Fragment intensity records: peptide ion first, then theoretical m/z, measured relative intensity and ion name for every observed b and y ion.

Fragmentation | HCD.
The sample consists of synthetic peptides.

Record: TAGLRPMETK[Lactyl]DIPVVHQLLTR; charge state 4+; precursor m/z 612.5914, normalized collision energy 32
173.0921, 53 b2
175.1190, 15 y1
230.1135, 13 b3
276.1666, 7 y2
343.1976, 6 b4
354.8855, 1 y9³⁺
384.2298, 21 y6²⁺
389.2507, 6 y3
428.7209, 1 b8²⁺
433.7640, 9 y7²⁺
483.2982, 6 y8²⁺
494.9255, 2 b13³⁺
497.6278, 1 y12³⁺
502.3347, 10 y4
531.3104, 3 y13³⁺
531.8246, 100 y9²⁺
574.3246, 1 y14³⁺
579.3028, 2 b10²⁺
588.3666, 15 y10²⁺
630.3933, 18 y5
636.8163, 3 b11²⁺
645.8801, 11 y11²⁺
650.3557, 3 y16³⁺
702.3894, 1 y17³⁺
727.3920, 4 b7
745.9381, 4 y12²⁺
758.4156, 1 b20³⁺
759.0912, 23 y19³⁺
767.4523, 30 y6
782.7703, 4 y20³⁺
791.4189, 2 b14²⁺
796.4620, 2 y13²⁺
856.4346, 7 b8
866.5207, 26 y7
957.4822, 6 b9
965.5891, 10 y8
975.0298, 5 y16²⁺
1062.6418, 62 y9
1157.5983, 1 b10
1175.7260, 2 y10
1272.6252, 4 b11
1290.7528, 1 y11
1591.9166, 1 y13

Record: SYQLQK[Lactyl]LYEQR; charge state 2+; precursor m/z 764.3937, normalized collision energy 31
175.1190, 84 y1
251.1026, 60 b2
303.1775, 60 y2
379.1612, 68 b3
432.2201, 52 y3
454.7455, 3 y6²⁺
492.2453, 20 b4
518.7747, 6 y7²⁺
548.7873, 1 b8²⁺
595.2834, 74 y4
613.3086, 9 b9²⁺
620.3038, 10 b5
677.3379, 1 b10²⁺
708.3675, 87 y5
720.8777, 4 y10²⁺
820.4199, 12 b6
908.4836, 71 y6
933.5040, 5 b7
1036.5422, 100 y7
1149.6262, 96 y8
1277.6848, 19 y9

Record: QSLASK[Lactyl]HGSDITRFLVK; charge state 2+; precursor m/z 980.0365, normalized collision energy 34
147.1128, 43 y1
329.1819, 83 b3
400.2191, 100 b4
487.2511, 57 b5
687.3672, 21 b6
824.4261, 20 b7

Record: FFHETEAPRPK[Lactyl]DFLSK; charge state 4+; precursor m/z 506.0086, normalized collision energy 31
147.1128, 54 y1
216.6051, 1 b3²⁺
234.1448, 56 y2
247.6523, 1 y4²⁺
281.1264, 3 b4²⁺
295.1441, 2 b2
305.1658, 1 y5²⁺
331.6503, 8 b5²⁺
347.2289, 17 y3
387.2205, 5 y9³⁺
396.1716, 10 b6²⁺
404.8647, 3 b10³⁺
431.6901, 3 b7²⁺
432.2030, 15 b3
453.7502, 9 y7²⁺
494.2973, 18 y4
531.8007, 6 y8²⁺
558.2671, 2 b9²⁺
561.2456, 12 b4
576.2968, 22 y14³⁺
580.3271, 100 y9²⁺
606.7935, 4 b10²⁺
609.3243, 11 y5
615.8457, 39 y10²⁺
625.3196, 21 y15³⁺
662.2933, 11 b5
680.3670, 24 y11²⁺
730.8908, 13 y12²⁺
764.3650, 11 b12²⁺
791.3359, 17 b6
795.4121, 32 y13²⁺
809.4404, 2 y6
862.3730, 2 b7
906.4931, 7 y7

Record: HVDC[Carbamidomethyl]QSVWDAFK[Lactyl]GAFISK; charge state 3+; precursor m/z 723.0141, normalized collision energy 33
147.1128, 25 y1
234.1448, 58 y2
237.1346, 24 b2
347.2289, 16 y3
352.1616, 14 b3
411.7396, 13 y7²⁺
485.2738, 9 y8²⁺
494.2973, 29 y4
565.3344, 13 y5
622.3559, 100 y6
822.4720, 52 y7
969.5404, 37 y8
1040.5775, 32 y9
1155.6045, 34 y10
1341.6837, 27 y11

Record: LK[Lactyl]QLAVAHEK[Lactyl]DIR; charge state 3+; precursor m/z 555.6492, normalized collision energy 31
175.1190, 16 y1
288.2030, 100 y2
314.2074, 43 b2
363.2314, 1 b6²⁺
366.6980, 1 y5²⁺
398.7500, 1 b7²⁺
403.2299, 5 y3
435.2274, 12 y6²⁺
442.2660, 16 b3
470.7460, 10 y7²⁺
520.2802, 10 y8²⁺
531.8007, 1 b9²⁺
555.7988, 27 y9²⁺
603.3461, 10 y4
612.3408, 26 y10²⁺
626.3872, 2 b5
676.3701, 30 y11²⁺
689.3723, 3 b11²⁺
725.4556, 1 b6
732.3887, 19 y5
776.4281, 20 y12²⁺
796.4927, 1 b7
869.4476, 18 y6
940.4847, 22 y7
1039.5531, 8 y8
1062.5942, 1 b9
1110.5902, 10 y9
1223.6743, 3 y10
1377.7373, 1 b11